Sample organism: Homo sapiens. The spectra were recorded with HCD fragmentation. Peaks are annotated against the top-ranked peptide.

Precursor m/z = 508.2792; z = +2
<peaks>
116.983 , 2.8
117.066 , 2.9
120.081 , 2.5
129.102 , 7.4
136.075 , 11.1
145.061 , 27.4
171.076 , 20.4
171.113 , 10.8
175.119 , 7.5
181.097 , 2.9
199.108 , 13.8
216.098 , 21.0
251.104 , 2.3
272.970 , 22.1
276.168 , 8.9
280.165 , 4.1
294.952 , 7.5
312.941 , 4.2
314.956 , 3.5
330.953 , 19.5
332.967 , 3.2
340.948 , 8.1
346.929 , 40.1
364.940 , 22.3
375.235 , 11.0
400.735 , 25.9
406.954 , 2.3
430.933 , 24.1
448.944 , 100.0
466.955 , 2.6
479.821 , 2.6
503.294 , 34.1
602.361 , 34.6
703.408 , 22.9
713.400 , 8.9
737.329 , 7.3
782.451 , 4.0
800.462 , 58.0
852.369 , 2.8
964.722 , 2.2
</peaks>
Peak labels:
mz,ion
175.119,y1
276.168,y2
375.235,y3
503.294,y4
602.361,y5
703.408,y6
800.462,y7
400.735,y7^2
145.061,b2
216.098,b3
782.451,y7-18
117.066,a2
171.113,int PT-28
181.097,int PT-18
199.108,int PT
Likeliest peptide: SGAPTVQVTR
Confidence: 99%
Chemical formula: C42H74N14O15
Calculated monoisotopic mass: 1014.5458 Da
Precursor error: -1.9 ppm
Matched intensity: 46%
Source protein: Neurogenin-3 (NEUROG3, Q9Y4Z2)
Taxon: Homo sapiens